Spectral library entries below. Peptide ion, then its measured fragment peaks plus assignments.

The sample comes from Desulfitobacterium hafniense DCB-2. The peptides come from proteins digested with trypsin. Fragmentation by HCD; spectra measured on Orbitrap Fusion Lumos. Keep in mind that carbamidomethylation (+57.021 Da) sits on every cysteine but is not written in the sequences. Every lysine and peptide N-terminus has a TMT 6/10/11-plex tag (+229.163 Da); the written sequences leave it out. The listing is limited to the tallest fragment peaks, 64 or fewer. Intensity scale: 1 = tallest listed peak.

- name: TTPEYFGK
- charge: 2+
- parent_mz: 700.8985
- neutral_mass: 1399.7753
m/e                 Relative intensity  label
-----------------------------------------------------------
116.071             0.03
136.076             0.04                imm Y
173.150             0.18
176.160             0.06
178.248             0.06
178.255             0.25
186.154             0.15
199.109             0.08                TP internal
227.104             0.17                PE internal
230.171             1.00                whole tag
273.213             0.03
278.183             0.03
287.193             0.07
291.224             0.04
303.225             0.21                a1
313.208             0.03
328.152             0.05                TPE internal
331.220             0.40                b1
360.247             0.05
376.278             0.21                y1
386.261             0.04
388.241             0.14
388.278             0.03
390.168             0.10                PEY internal
404.273             0.12                a2
414.257             0.08                b2-H2O
425.252             0.03
432.268             0.33                b2
433.300             0.31                y2
458.257             0.03
487.309             0.03
509.242             0.03
571.341             0.04
580.369             0.30                y3
598.346             0.03
599.347             0.10
630.369             0.09                a4
641.357             0.04
658.364             0.19                b4
678.884             0.08
691.892             0.03                precursor-H2O 2+
743.432             0.26                y4
749.406             0.03
793.433             0.10                a5
811.401             0.04
814.411             0.07
821.427             0.12                b5
846.404             0.04
872.476             0.09                y5
940.501             0.08                a6
968.495             0.06                b6
969.528             0.58                y6
1025.517            0.03                b7
1026.550            0.03
1043.527            0.03
1070.575            0.12                y7
1094.196            0.03
1171.621            0.09
1202.638            0.05
1210.644            0.04
1228.649            0.04
1242.662            0.09
1243.659            0.10
1245.671            0.26
How sure: firm